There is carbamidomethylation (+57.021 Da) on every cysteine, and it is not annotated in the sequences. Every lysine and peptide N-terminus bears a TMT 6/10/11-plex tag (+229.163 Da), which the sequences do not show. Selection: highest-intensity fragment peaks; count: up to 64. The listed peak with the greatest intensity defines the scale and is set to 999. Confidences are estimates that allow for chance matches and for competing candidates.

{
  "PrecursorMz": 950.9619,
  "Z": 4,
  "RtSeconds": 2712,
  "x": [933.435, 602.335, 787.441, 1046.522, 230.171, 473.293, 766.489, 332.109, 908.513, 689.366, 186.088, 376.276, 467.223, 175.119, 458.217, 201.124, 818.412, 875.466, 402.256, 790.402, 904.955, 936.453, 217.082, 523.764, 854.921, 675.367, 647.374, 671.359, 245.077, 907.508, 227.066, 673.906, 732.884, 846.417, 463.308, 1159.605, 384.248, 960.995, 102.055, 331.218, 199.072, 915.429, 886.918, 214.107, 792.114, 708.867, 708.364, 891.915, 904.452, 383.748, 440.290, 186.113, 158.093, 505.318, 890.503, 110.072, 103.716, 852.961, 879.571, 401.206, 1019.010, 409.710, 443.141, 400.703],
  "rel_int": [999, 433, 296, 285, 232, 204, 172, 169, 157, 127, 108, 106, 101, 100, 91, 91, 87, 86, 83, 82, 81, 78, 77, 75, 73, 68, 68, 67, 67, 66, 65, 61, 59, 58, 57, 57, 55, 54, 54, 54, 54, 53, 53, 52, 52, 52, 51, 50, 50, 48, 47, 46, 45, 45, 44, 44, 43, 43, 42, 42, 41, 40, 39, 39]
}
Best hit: TAAESEDILANANGDDLVEDDEM[+15.9949]EEIPHKR (0.90)
Modified residues: oxidation on M23
Chemical formula: C152[13C]8H256N40[15N]2O62S
Precursor mass error: +2.2 ppm
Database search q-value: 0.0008
Source protein: HEAT repeat-containing protein 3 (Heatr3, Q8BQM4)
Protein positions: 304-333
Organism: Mus musculus
Observed mass: 3799.818 Da
Residues the ladder does not order: A10-L17, E19-E25, P27-K29
Annotation: y1 at 175.119, y4 at 766.489, y4^2+ at 383.748, y5 at 879.571, y5^2+ at 440.290, y12^2+ at 886.918, y13^2+ at 936.453, b1 at 331.218, b2 at 402.256, b3 at 473.293, b4 at 602.335, b5 at 689.366, b6 at 818.412, b7 at 933.435, b8 at 1046.522, b9 at 1159.605, y1-NH3 at 158.093, y12-CH4SO^2+ at 854.921, y13-CH4SO^2+ at 904.452, b2-H2O at 384.248, b5-H2O at 671.359, b7-H2O at 915.429, internal AN at 186.088, internal ES-H2O at 199.072, internal ES at 217.082, internal ED-H2O at 227.066, internal ED at 245.077, internal SED at 332.109, E immonium at 102.055, H immonium at 110.072, cleaved tag at 230.171, y13-CH4SO^2+ iso1 at 904.955

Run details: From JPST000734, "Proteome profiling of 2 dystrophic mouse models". Sample: Mus musculus. Sample details: strain: C57BL/6 background; material: tibialis anterior muscle; health: mixed: healthy and Duchenne muscular dystrophy models; multiplexed genotypes: wild type, mdx, mdx52 (3 mice each); fraction: IEF fraction 14. Proteins were subjected to digestion with trypsin. Acquired on Q Exactive with HCD.